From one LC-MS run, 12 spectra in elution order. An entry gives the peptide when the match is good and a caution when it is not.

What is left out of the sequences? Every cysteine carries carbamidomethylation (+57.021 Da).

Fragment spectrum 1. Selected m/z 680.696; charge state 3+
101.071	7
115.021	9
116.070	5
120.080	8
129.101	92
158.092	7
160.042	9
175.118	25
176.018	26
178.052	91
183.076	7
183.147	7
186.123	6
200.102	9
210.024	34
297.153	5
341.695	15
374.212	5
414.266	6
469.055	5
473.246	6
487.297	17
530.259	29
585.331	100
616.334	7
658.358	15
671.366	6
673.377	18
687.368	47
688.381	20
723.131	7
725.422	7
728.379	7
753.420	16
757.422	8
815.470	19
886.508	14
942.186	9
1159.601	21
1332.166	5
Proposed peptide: RVLTDPAQSGEAKAELAQR
Reliability: secure
Cleavages seen: 11 of 18; Precursor neutral mass: 2039.066 Da
Peak identities: y1 (175.118), y3 (374.212), y4 (487.297), y5 (616.334), y6 (687.368), y7 (815.470), y8 (886.508), y11 (1159.601), y14(2+) (728.379), b5 (585.331), b6(2+) (341.695), b7 (753.420), y1-NH3 (158.092), b2-NH3(2+) (120.080), a7 (725.422), internal AQ (200.102), internal PAQ (297.153), immonium Q (101.071)

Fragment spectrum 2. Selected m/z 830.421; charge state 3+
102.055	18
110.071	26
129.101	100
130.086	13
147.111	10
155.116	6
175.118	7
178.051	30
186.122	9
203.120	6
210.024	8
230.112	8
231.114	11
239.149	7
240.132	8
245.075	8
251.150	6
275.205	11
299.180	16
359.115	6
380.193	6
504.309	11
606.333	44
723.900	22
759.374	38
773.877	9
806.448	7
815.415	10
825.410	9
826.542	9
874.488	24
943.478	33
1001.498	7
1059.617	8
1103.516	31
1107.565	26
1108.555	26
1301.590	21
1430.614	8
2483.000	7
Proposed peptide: AARPSFEAIGGEDEGKGEAITQKK
Reliability: probable
Cleavages seen: 9 of 23; Precursor neutral mass: 2488.241 Da
Peak identities: y1 (147.111), y2 (275.205), y4 (504.309), y8 (874.488), y10 (1059.617), y15(2+) (773.877), b3 (299.180), b7 (759.374), b7(2+) (380.193), b9 (943.478), b13 (1301.590), b14 (1430.614), y1-H2O (129.101), y1-NH3 (130.086), internal GGED (359.115), immonium E (102.055)

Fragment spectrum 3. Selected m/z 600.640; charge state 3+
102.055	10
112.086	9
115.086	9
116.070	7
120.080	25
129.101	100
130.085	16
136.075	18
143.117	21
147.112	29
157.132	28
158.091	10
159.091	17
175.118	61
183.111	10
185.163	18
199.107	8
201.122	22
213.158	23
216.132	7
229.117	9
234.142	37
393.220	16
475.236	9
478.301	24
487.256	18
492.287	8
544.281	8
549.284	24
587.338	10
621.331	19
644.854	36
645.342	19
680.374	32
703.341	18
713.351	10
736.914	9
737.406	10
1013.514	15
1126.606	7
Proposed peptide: AQREIDRLDEVWNR
Reliability: probable
Cleavages seen: 4 of 13; Precursor neutral mass: 1798.898 Da
Peak identities: y1 (175.118), y3 (475.236), y5 (703.341), y8(2+) (544.281), b6 (713.351), b9(2+) (549.284), y1-NH3 (158.091), immonium E (102.055), immonium R-NH3 (112.086), immonium W (159.091)

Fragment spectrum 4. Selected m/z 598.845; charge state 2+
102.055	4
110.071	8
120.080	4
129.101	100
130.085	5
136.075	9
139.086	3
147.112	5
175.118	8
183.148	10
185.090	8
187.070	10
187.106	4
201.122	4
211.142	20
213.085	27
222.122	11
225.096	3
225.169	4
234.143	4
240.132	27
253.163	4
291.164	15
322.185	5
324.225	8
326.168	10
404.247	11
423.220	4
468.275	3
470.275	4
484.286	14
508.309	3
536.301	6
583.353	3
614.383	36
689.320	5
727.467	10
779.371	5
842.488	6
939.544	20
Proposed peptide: EKPDIPLIGSK
Reliability: secure
Cleavages seen: 8 of 10; Precursor neutral mass: 1195.675 Da
Peak identities: y1 (147.112), y2 (234.143), y3 (291.164), y4 (404.247), y6 (614.383), y7 (727.467), y8 (842.488), y9 (939.544), y9(2+) (470.275), y1-H2O (129.101), y1-NH3 (130.085), b2-H2O (240.132), a1 (102.055), internal IPL (324.225), internal PDI (326.168), internal PDIP (423.220), internal PLIGS (468.275), internal PDIPL (536.301)

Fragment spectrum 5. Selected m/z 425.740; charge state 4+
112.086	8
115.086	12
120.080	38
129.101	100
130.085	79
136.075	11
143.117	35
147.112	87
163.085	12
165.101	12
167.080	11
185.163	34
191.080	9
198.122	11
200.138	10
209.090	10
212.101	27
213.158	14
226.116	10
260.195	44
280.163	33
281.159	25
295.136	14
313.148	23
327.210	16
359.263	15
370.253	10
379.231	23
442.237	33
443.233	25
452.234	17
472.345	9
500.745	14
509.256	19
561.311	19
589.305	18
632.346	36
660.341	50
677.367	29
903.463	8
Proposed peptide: GLRDFAKDNPNLVIK
Reliability: secure
Cleavages seen: 10 of 14; Precursor neutral mass: 1698.931 Da
Peak identities: y1 (147.112), y2 (260.195), y3 (359.263), y4 (472.345), b3 (327.210), b4 (442.237), b5 (589.305), b6 (660.341), b8 (903.463), b8(2+) (452.234), b9(2+) (509.256), y1-H2O (129.101), y1-NH3 (130.085), b8-H2O(2+) (443.233), b9-NH3(2+) (500.745), a2 (143.117), a5 (561.311), a6 (632.346), internal LV-CO (185.163), internal AK (200.138), internal NP (212.101), internal LV (213.158), immonium R-NH3 (112.086), immonium F (120.080)

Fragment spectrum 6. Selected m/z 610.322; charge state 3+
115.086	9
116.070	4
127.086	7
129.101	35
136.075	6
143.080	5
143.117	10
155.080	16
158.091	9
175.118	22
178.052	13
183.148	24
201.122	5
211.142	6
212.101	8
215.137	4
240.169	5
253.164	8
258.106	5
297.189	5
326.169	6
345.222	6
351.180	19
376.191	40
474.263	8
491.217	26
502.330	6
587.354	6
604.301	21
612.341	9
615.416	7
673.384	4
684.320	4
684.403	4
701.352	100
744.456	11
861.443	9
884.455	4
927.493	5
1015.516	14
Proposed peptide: KAALSTTMGPGIPLDSNR
Reliability: probable
Cleavages seen: 8 of 17; Precursor neutral mass: 1827.944 Da
Peak identities: y1 (175.118), y3 (376.191), y4 (491.217), y5 (604.301), y6 (701.352), y6(2+) (351.180), b7 (673.384), b9 (861.443), b11 (1015.516), y1-NH3 (158.091), y6-NH3 (684.320), b3-H2O (253.164), b3-H2O(2+) (127.086), internal AA-CO (115.086), internal AA (143.080), internal GP (155.080), internal IP-CO (183.148), internal LS (201.122), internal IP (211.142), internal GPG (212.101), internal PLD (326.169)

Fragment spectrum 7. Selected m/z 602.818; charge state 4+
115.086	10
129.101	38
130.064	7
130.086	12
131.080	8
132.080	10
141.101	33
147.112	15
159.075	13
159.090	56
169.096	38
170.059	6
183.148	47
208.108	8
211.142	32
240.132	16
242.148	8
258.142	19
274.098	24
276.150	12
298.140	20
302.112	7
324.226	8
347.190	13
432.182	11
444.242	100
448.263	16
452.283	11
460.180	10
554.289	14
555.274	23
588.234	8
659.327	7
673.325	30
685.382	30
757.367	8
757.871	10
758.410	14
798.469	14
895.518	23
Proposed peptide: TGDWQKFKGEPAPAPLLQPAEK
Reliability: probable
Cleavages seen: 12 of 21; Precursor neutral mass: 2407.243 Da
Peak identities: y1 (147.112), y2 (276.150), y3 (347.190), y4 (444.242), y6 (685.382), y7 (798.469), y8 (895.518), y8(2+) (448.263), b2 (159.075), b3 (274.098), b4 (460.180), b5 (588.234), b12(2+) (673.325), b14(2+) (757.367), y1-H2O (129.101), y1-NH3 (130.086), y2-H2O (258.142), y5-H2O (554.289), y5-NH3 (555.274), a2 (131.080), a4 (432.182), internal PA-CO (141.101), internal PA (169.096), internal PL-CO (183.148), internal PL (211.142), internal APA (240.132), internal LQ (242.148), internal EPA (298.140), internal DW (302.112), internal PLL (324.226), internal PLLQ (452.283), immonium W (159.090), b14(2+) iso1 (757.871)

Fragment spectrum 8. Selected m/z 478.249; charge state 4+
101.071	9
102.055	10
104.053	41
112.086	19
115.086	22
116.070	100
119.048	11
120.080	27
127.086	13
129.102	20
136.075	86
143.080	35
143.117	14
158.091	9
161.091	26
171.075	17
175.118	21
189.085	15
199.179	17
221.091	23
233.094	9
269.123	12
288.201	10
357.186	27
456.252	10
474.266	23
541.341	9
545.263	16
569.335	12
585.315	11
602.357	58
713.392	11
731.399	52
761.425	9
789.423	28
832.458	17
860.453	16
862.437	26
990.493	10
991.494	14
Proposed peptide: STAERIVYGAMEGLREK
Reliability: probable
Cleavages seen: 6 of 16; Precursor neutral mass: 1908.967 Da
Peak identities: y5 (602.357), y6 (731.399), y7 (862.437), y9 (990.493), b2 (189.085), b5 (545.263), y1-H2O (129.102), y6-H2O (713.392), b2-H2O (171.075), a2 (161.091), internal YG (221.091), internal AER (357.186), internal EGLR (456.252), immonium E (102.055), immonium M (104.053), immonium R-NH3 (112.086), immonium Y (136.075)

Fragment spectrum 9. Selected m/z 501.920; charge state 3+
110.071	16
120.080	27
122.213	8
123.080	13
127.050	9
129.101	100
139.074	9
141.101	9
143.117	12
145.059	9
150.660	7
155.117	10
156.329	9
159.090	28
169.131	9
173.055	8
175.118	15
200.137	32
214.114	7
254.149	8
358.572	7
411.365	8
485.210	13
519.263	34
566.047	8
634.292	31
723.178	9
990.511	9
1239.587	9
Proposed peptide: DGGGKVEKVDTWGR
Reliability: probable
Cleavages seen: 4 of 13; Precursor neutral mass: 1502.738 Da
Peak identities: y1 (175.118), y4 (519.263), y5 (634.292), b2 (173.055), a2 (145.059), immonium W (159.090)

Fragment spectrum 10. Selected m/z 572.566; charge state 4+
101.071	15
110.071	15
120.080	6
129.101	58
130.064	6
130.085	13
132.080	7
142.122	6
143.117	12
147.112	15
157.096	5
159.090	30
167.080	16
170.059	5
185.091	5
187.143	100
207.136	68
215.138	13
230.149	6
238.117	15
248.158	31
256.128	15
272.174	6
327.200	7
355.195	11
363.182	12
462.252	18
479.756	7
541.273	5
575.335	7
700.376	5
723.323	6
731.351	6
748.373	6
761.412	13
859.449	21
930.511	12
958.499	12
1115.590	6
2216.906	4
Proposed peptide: TLGGIREMSKVPSAVWIVDTK
Reliability: probable
Cleavages seen: 8 of 20; Precursor neutral mass: 2286.235 Da
Peak identities: y1 (147.112), y2 (248.158), y3 (363.182), y4 (462.252), y5 (575.335), y6 (761.412), y10 (1115.590), b2 (215.138), y1-H2O (129.101), y1-NH3 (130.085), y2-H2O (230.149), a2 (187.143), internal PS-CO (157.096), internal PS-H2O (167.080), internal PS (185.091), internal PSA-H2O (238.117), internal PSA (256.128), internal VPSA (355.195), internal PSAVW (541.273), immonium W (159.090)

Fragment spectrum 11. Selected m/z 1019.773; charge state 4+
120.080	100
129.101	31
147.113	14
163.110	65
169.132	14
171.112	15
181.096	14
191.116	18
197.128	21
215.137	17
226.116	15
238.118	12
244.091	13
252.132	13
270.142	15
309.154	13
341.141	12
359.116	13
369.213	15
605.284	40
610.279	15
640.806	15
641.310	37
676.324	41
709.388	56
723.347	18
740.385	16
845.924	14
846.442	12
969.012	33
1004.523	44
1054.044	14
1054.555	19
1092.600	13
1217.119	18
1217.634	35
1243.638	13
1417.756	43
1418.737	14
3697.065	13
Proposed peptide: IAANEAGITLDDQLFAGPTAVAFVTGDPVESAKGLRDFAK
Reliability: uncertain
Precursor neutral mass: 4075.063 Da
Peak identities: y1 (147.113), y10 (1092.600), y13 (1417.756), y13(2+) (709.388), y16(2+) (845.924), y18(2+) (969.012), y19(2+) (1004.523), y20(2+) (1054.044), y24(2+) (1217.119), b8 (740.385), y1-H2O (129.101), y25-H2O(2+) (1243.638), b7-NH3 (610.279), b8-NH3 (723.347), internal AGP (226.116), internal PTA-H2O (252.132), internal PTA (270.142), internal DDQ (359.116), immonium F (120.080), y20(2+) iso1 (1054.555)

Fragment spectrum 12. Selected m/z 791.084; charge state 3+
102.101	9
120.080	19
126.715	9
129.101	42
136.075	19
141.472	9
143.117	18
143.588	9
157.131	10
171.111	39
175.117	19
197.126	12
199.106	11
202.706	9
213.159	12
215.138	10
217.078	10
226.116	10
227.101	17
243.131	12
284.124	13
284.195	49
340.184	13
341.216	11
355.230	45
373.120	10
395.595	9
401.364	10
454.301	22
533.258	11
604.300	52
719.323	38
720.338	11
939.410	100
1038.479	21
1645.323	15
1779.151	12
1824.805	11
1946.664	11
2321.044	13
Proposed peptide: AVLAVIEQIGPELVGYDATEQR
Reliability: probable
Cleavages seen: 10 of 21; Precursor neutral mass: 2370.230 Da
Peak identities: y1 (175.117), y4 (533.258), y5 (604.300), y6 (719.323), y8 (939.410), y9 (1038.479), b2 (171.111), b3 (284.195), b4 (355.230), b5 (454.301), a2 (143.117), internal PE-CO (199.106), internal VL (213.159), internal IE-CO (215.138), internal PE (227.101), internal IE (243.131), internal GPE (284.124), internal PEL (340.184), immonium Y (136.075)

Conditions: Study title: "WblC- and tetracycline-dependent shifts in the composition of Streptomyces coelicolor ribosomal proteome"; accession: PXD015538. Origin (species): Streptomyces coelicolor A3(2). Experimental condition: strain: A3(2); material: 70S ribosome fraction; genotype: wblC deletion mutant; treatment: tetracycline; dose: 0.25 µg/ml; time: 2 h. The sample was digested using trypsin. Fragmentation by HCD; spectra measured on Q Exactive.